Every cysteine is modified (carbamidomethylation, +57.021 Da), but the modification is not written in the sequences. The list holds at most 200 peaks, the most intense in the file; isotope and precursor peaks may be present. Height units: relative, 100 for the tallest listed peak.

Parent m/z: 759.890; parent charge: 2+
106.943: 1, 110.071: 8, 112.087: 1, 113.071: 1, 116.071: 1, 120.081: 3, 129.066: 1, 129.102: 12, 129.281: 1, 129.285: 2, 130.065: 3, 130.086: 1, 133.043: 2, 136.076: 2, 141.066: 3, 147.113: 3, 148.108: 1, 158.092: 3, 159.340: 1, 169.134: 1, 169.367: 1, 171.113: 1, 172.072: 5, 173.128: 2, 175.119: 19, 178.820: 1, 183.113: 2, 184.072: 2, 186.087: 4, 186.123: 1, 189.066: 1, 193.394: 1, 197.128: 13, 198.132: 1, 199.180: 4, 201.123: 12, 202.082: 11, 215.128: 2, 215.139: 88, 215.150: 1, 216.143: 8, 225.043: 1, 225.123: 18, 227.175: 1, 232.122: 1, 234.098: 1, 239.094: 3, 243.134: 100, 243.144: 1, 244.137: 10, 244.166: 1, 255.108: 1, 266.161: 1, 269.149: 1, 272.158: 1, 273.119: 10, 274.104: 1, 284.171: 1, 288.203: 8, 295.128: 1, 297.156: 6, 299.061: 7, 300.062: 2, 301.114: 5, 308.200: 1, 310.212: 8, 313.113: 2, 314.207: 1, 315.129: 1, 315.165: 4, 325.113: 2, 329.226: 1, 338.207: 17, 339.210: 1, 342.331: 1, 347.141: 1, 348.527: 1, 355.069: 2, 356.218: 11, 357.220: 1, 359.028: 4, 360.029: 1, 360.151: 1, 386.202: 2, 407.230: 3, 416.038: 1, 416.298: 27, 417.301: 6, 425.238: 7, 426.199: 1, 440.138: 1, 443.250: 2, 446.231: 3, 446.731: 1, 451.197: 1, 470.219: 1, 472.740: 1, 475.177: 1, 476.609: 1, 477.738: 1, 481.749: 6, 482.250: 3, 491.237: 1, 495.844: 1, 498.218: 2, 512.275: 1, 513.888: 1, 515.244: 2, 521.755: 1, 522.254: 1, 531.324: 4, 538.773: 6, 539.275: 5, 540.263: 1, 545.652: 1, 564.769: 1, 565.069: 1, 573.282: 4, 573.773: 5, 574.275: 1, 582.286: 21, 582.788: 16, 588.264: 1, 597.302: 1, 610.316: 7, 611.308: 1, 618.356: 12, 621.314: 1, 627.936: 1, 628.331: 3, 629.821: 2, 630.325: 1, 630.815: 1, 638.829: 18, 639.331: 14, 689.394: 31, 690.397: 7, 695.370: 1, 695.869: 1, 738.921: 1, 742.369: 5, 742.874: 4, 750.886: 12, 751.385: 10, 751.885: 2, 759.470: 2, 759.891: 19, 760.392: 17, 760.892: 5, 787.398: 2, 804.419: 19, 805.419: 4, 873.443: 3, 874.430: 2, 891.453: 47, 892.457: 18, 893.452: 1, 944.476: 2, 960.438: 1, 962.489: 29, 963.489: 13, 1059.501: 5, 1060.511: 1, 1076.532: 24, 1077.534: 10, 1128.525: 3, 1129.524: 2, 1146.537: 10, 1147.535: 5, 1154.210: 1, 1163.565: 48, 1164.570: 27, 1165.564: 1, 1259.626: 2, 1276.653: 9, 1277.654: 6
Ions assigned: 175.119: y1 +R | 288.203: y2 +L | 416.298: y3 +K | 531.324: y4 +D | 618.356: y5 +S | 689.394: y6 +A | 804.419: y7 +D | 891.453: y8 +S | 446.231: y8^2 | 962.489: y9 +A | 481.749: y9^2 | 1076.532: y10 +N | 538.773: y10^2 | 1163.565: y11 +S | 582.286: y11^2 | 1276.653: y12 +I | 638.829: y12^2 | 695.370: y13^2 +L | 243.134: b2 +EL | 356.218: b3 +I | 443.250: b4 +S | 628.331: b6 +NA | 158.092: y1-17 | 787.398: y7-17 | 873.443: y8-18 | 874.430: y8-17 | 944.476: y9-18 | 472.740: y9-18^2 | 1059.501: y10-17 | 1146.537: y11-17 | 573.282: y11-18^2 | 573.773: y11-17^2 | 1259.626: y12-17 | 629.821: y12-18^2 | 225.123: b2-18 | 338.207: b3-18 | 425.238: b4-18 | 540.263: b5-17 | 610.316: b6-18 | 611.308: b6-17 | 215.139: a2 | 750.886: prec-18^2 | 759.891: prec^2 | 173.128: IS-28 internal | 183.113: IS-18 internal | 184.072: SN-18 internal | 186.087: NA internal | 199.180: LI-28 internal | 201.123: IS internal | 202.082: SN internal | 227.175: LI internal | 255.108: SNA-18 internal | 273.119: SNA internal | 274.104: ASD internal | 297.156: ISN-18 internal | 314.207: LIS internal | 315.165: ISN internal | 360.151: SNAS internal | 386.202: ISNA internal | 112.087: imm. R-17 | 216.143: a2 13C | 244.137: b2 13C | 339.210: b3-18 13C | 357.220: b3 13C | 417.301: y3 13C | 446.731: y8^2 13C | 482.250: y9^2 13C | 539.275: y10^2 13C | 574.275: y11-17^2 13C | 582.788: y11^2 13C | 630.325: y12-18^2 13C | 639.331: y12^2 13C | 690.397: y6 13C | 695.869: y13^2 13C | 751.385: prec-18^2 13C | 751.885: prec-18^2 13C2 | 760.392: prec^2 13C | 760.892: prec^2 13C2 | 805.419: y7 13C | 892.457: y8 13C | 893.452: y8 13C2 | 963.489: y9 13C | 1060.511: y10-17 13C | 1077.534: y10 13C | 1147.535: y11-17 13C | 1164.570: y11 13C | 1165.564: y11 13C2 | 1277.654: y12 13C
Matches:
- ELISNASDASDKLR | 99%
Formula: C62H107N19O25
Share of listed intensity explained: 84%
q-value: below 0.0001
Species: Aliivibrio salmonicida
Observed mass: 1517.765 Da
Residues whose order the peaks leave open: none

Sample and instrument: Species of origin: Aliivibrio salmonicida LFI1238. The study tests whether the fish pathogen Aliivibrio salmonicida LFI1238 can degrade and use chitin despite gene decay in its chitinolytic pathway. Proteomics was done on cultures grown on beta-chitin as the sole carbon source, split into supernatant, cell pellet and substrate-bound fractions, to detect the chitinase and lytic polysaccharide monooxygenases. Experimental condition: strain: LFI1238; medium: minimal medium with 1% beta-chitin as sole carbon source; time: mid-exponential phase. Digestion of the proteins employed trypsin. Fragmentation was carried out by HCD, with Q Exactive as the instrument.